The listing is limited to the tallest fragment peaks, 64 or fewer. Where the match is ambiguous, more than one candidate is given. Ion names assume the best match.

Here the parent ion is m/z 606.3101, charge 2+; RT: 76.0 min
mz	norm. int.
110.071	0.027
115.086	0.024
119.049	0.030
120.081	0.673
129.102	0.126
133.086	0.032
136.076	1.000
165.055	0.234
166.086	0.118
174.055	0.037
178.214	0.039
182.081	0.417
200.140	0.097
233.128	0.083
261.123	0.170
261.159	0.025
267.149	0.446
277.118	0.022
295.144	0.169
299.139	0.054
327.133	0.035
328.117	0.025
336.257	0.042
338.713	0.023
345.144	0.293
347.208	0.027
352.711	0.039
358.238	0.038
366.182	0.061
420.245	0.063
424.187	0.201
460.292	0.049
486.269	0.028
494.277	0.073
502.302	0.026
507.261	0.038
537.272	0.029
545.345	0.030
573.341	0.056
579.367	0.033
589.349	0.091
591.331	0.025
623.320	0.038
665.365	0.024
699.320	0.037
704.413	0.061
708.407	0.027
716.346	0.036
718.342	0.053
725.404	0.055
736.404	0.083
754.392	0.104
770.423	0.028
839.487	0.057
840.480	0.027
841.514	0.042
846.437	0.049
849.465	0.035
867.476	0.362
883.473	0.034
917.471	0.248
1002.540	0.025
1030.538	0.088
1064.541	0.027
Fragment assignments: 182.08 y1 | 345.14 y2 | 718.34 y5 | 846.44 y6 | 917.47 y7 | 1064.54 y8 | 295.14 b2 | 366.18 b3 | 494.28 b4 | 704.41 b6 | 352.71 b6++ | 867.48 b7 | 1030.54 b8 | 327.13 y2-H2O | 589.35 b5-H2O | 849.47 b7-H2O | 507.26 b8-NH3++ | 267.15 a2 | 839.49 a7 | 1002.54 a8 | 200.14 int. AK | 233.13 int. PY-CO | 261.12 int. PY | 347.21 int. FAK | 424.19 int. PYY | 460.29 int. FAKI | 502.30 int. KIPY | 537.27 int. IPYY | 120.08 Imm-F | 136.08 Imm-Y
Best candidate: FFAKIPYYY
Estimated confidence: 99%
Modified residues: none; Chemical formula: C65H82N10O13; Precursor mass error: -0.5 ppm; Intensity explained: 75%; Order taken from the database: I5-P6

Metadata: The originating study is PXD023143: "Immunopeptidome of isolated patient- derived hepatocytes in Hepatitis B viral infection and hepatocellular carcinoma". The specimen is from Homo sapiens. Experimental condition: extract: HLA-I bound peptides (immunoprecipitation). These are peptides measured without any protease digest. Recorded with HCD fragmentation (instrument: Orbitrap Fusion Lumos).